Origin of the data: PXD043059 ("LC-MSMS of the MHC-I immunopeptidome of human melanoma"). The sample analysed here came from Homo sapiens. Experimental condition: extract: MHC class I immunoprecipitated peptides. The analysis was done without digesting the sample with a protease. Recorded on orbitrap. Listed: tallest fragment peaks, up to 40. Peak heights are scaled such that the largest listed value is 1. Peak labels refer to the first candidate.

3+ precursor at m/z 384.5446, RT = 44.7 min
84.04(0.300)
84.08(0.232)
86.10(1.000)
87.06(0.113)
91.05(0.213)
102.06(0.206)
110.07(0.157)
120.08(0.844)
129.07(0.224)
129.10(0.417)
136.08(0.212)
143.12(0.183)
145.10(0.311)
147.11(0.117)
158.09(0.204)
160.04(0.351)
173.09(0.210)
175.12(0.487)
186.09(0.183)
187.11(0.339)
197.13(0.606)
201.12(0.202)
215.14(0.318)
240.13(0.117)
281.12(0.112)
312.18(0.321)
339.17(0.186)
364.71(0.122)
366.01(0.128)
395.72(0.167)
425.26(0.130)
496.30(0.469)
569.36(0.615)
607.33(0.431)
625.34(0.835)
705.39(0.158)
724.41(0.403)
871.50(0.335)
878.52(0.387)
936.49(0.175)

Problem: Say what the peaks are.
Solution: {"175.12": "y1 +R", "312.18": "y2 +H", "425.26": "y3 +I", "496.30": "y4 +A", "625.34": "y5 +E", "724.41": "y6 +V", "158.09": "y1-NH3", "607.33": "y5-H2O", "339.17": "b3-H2O", "102.06": "a1", "215.14": "a2", "186.09": "internal NA", "84.04": "Imm-E-H2O", "86.10": "Imm-L/I", "87.06": "Imm-N", "110.07": "Imm-H"}

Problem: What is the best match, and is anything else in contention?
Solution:
#1 EINAVEAIHR 99%

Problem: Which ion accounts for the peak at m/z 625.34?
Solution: The ion observed at m/z 625.34 is y5. It represents the last 5 residues (EAIHR), charge 1+.

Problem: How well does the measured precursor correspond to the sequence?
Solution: The calculated m/z is 384.5438, so the error is +2.2 ppm.

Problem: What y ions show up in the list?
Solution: y1, y2, y3, y4, y5 and y6.